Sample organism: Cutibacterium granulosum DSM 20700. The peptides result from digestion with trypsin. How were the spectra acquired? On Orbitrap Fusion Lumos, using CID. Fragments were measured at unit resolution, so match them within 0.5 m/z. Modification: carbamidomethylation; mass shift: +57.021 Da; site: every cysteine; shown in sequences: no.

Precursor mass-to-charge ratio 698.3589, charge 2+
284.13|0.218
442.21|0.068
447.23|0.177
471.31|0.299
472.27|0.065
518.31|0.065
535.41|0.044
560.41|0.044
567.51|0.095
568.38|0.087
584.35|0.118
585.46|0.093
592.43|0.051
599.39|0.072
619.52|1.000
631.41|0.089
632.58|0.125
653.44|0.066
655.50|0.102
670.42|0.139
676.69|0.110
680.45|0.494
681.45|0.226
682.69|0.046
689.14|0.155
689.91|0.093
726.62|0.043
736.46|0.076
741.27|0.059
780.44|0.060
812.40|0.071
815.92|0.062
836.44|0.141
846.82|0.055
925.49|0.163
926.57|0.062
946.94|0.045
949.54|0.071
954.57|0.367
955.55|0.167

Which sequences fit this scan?
SAPADPMAALPQAR
Estimated confidence: 99%

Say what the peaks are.
  442.21 b5
  471.31 y4
  472.27 y4 13C
  535.41 y10++
  584.35 y5
  619.52 y12++
  655.50 y6
  670.42 b7
  741.27 b8
  812.40 b9
  925.49 b10
  926.57 b10 13C
  954.57 y9
  955.55 y9 13C